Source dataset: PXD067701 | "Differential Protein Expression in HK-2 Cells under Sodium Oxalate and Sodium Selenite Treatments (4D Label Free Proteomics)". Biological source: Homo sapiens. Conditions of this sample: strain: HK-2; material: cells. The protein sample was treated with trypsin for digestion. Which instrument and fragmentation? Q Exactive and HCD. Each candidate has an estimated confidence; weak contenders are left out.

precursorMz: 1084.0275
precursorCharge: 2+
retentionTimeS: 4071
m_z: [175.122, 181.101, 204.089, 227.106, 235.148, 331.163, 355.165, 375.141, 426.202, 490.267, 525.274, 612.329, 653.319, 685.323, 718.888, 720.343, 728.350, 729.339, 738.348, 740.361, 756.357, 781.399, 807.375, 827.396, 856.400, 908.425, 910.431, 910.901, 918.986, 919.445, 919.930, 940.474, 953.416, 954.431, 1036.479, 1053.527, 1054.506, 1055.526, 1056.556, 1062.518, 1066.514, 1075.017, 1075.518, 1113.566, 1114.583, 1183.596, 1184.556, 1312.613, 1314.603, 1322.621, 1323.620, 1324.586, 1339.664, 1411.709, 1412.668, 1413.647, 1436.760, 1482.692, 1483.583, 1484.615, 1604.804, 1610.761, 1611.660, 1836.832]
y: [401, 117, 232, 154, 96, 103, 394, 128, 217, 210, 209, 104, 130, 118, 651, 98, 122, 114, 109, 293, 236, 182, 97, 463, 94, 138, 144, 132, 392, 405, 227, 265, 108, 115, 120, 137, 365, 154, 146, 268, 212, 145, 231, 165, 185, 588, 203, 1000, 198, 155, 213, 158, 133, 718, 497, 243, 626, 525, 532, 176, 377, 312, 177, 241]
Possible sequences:
1. VSGSPEQAVEENLSSYSLDR, 99%
Chemical formula: C90H143N25O37; Monoisotopic mass: 2166.0077 Da; Cleavages seen: 12 of 19; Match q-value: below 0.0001; Protein's organism: Homo sapiens
Peak annotations: y1+ +R (175.122), y4+ +SLD (490.267), y5+ +Y (653.319), y6+ +S (740.361), y7+ +S (827.396), y8+ +L (940.474), y9+ +N (1054.506), y11+ +EE (1312.613), y13+ +AV (1482.692), y14+ +Q (1610.761), y16+ +PE (1836.832), b4+ (331.163), b7+ +PEQ (685.323), b8+ +A (756.357), y16-NH3++ (910.431), b8-H2O+ (738.348), b13-H2O+ (1322.621), b13-NH3+ (1323.620), parent-H2O++ (1075.017), parent-NH3++ (1075.518), int. PEQ (355.165), int. PEQA (426.202), int. PEQAV (525.274)